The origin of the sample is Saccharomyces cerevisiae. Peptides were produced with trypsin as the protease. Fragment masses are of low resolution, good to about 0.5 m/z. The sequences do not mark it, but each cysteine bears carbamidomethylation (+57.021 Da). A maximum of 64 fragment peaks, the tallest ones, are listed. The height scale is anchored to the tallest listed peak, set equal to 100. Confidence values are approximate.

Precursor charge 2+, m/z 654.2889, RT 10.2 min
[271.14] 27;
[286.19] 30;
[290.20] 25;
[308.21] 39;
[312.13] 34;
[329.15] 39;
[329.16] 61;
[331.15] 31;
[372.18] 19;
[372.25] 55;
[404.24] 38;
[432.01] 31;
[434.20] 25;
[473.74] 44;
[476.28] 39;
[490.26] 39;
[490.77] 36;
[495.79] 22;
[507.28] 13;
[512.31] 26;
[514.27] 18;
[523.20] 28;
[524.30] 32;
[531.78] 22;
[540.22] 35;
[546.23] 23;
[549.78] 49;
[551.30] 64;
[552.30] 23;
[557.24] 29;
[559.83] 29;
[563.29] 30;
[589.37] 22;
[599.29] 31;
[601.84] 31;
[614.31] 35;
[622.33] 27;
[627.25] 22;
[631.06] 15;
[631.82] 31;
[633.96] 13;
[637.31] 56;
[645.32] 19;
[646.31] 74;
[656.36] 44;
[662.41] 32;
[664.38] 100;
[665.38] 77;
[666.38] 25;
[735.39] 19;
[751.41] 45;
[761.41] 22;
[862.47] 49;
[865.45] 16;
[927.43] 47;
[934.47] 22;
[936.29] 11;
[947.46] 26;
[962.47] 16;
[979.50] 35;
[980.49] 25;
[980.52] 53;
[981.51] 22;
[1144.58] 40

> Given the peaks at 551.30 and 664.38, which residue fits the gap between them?
The interval measures 113.08 and matches leucine or isoleucine (L/I), residue mass 113.08.

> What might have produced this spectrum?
{"GHLENISNNYM(+15.99)": 0.99}

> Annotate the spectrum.
664.38 b6
551.30 b5
329.16 y2
751.41 b7
308.21 b3
979.50 b9
557.24 y4
290.20 b3-H2O
980.49 b9 13C
552.30 b5 13C
627.25 y5-NH3
645.32 prec-H2O^2
962.47 b9-NH3
865.45 b8

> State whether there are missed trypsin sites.
Missed cleavages: none.

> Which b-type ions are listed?
b3, b5, b6, b7, b8 and b9.

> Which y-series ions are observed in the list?
y2 and y4.